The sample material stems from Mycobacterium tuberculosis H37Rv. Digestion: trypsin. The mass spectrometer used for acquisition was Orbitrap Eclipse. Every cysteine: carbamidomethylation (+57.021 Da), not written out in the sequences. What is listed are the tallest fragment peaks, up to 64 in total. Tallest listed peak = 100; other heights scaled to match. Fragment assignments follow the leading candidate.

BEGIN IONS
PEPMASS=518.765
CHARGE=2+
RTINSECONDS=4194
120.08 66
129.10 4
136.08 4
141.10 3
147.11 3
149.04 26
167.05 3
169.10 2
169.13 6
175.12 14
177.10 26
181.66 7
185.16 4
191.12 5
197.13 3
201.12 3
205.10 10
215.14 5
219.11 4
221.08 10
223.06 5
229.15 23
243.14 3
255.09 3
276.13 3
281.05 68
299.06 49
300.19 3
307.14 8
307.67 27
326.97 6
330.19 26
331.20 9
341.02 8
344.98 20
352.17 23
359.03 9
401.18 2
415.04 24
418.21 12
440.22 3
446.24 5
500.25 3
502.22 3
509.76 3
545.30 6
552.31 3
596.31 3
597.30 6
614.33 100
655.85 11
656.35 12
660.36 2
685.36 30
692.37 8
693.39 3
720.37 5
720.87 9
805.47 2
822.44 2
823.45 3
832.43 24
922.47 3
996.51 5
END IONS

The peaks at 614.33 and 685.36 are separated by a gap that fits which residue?
The match is alanine (A): gap 71.03, residue mass 71.04.

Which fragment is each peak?
175.12 (y1); 418.21 (y4); 614.33 (y6); 307.67 (y6++); 685.36 (y7); 832.43 (y8); 205.10 (b2); 352.17 (b3); 401.18 (y4-NH3); 500.25 (y5-NH3); 596.31 (y6-H2O); 597.30 (y6-NH3); 177.10 (a2); 509.76 (precursor-H2O++); 141.10 (internal-AP-CO); 169.10 (internal-AP); 169.13 (internal-PV-CO); 191.12 (internal-FA-CO); 197.13 (internal-PV); 219.11 (internal-FA); 440.22 (internal-PVGGE); 120.08 (F immonium)

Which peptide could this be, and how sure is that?
GFFAPVGGER 99%

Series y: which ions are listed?
y1, y4, y6, y7 and y8.